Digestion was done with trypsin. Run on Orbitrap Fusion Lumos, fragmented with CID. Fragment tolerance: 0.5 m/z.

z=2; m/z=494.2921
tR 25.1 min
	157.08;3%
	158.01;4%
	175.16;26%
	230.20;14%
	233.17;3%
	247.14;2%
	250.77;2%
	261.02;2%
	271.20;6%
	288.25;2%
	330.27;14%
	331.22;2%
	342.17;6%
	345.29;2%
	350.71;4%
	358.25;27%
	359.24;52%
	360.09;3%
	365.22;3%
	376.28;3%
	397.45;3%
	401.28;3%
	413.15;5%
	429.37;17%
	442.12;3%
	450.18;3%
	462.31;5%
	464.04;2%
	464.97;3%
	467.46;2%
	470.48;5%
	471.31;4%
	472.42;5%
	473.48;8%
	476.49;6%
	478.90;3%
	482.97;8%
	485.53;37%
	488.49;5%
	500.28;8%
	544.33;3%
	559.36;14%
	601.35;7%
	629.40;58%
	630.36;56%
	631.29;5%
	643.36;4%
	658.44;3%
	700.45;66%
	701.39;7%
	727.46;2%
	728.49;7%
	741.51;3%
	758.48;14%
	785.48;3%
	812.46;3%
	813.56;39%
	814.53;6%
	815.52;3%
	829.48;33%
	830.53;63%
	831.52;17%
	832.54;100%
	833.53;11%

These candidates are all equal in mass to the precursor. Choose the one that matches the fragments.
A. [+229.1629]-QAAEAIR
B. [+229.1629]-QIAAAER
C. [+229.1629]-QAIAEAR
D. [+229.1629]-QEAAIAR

The peptide is [+229.1629]-QAAEAIR (A).

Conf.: 0.99
Fragment matches:
175.16: y1
288.25: y2
330.27: a1
358.25: b1
359.24: y3
360.09: y3 13C
401.28: a2
429.37: b2
472.42: a3
485.53: prec-H2O^2
500.28: b3
559.36: y5
601.35: a4
629.40: b4
630.36: y6
631.29: y6 13C
700.45: b5
701.39: b5 13C
785.48: a6
813.56: b6
814.53: b6 13C